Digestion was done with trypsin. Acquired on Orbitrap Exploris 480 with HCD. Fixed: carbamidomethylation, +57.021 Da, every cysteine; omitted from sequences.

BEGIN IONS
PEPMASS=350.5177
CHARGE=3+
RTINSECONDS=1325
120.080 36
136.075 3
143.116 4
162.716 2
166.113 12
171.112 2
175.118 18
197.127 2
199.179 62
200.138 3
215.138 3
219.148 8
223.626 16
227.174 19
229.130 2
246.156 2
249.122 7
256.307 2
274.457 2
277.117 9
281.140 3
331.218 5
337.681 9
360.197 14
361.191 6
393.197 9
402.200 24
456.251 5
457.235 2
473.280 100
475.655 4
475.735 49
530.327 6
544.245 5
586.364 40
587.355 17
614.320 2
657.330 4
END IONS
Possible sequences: {"VFELDDRR": "99%"}
Formula: C45H72N14O15
Monoisotopic mass: 1048.5302 Da
Mass error: +1.1 ppm
Bond coverage: 7 of 7
Observed mass: 1048.531 Da
Order taken from the database: none
Peak identities: immonium F 120.08 | y(2)++ 166.11 | y(1)+ 175.12 | a(2)+ 219.15 | y(3)++ 223.63 | b(2)-H2O+ 229.13 | y(4)++ 281.14 | y(2)+ 331.22 | y(5)++ 337.68 | y(6)-H2O++ 393.20 | y(6)++ 402.20 | y(7)++ 475.74 | y(4)-NH3+ 544.25 | y(5)-NH3+ 657.33